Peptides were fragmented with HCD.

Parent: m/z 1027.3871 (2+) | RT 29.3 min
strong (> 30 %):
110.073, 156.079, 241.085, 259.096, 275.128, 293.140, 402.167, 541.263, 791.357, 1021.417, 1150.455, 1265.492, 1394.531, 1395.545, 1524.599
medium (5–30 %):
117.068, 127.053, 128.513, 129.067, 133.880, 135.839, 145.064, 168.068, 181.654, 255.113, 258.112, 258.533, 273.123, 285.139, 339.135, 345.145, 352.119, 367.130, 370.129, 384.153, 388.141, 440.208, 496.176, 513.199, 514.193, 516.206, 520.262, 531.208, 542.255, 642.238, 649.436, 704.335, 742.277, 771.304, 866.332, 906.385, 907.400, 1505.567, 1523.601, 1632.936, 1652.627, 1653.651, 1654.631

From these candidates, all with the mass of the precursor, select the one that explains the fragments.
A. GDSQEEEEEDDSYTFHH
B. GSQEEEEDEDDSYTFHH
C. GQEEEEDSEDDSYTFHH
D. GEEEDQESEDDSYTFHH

GSQEEEEDEDDSYTFHH (B). b and y ions matched in the spectrum: 8 for A, 13 for B, 7 for C and 7 for D.

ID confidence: firm
Explained peaks: 110.073 imm(H), 117.068 a2, 127.053 b2-H2O, 145.064 b2, 156.079 y1, 241.085 internal-EE-H2O, 255.113 b3-H2O, 258.112 internal-QE, 259.096 internal-EE, 273.123 b3, 275.128 y2-H2O, 285.139 internal-FH, 293.140 y2, 345.145 internal-SQE, 370.129 internal-EEE-H2O, 384.153 b4-H2O, 388.141 internal-EEE, 402.167 b4, 440.208 y3, 513.199 b5-H2O, 514.193 b5-NH3, 531.208 b5, 541.263 y4, 642.238 b6-H2O, 704.335 y5, 791.357 y6, 906.385 y7, 1021.417 y8, 1150.455 y9, 1265.492 y10, 1394.531 y11, 1395.545 y11 M+1, 1505.567 y12-H2O, 1652.627 y13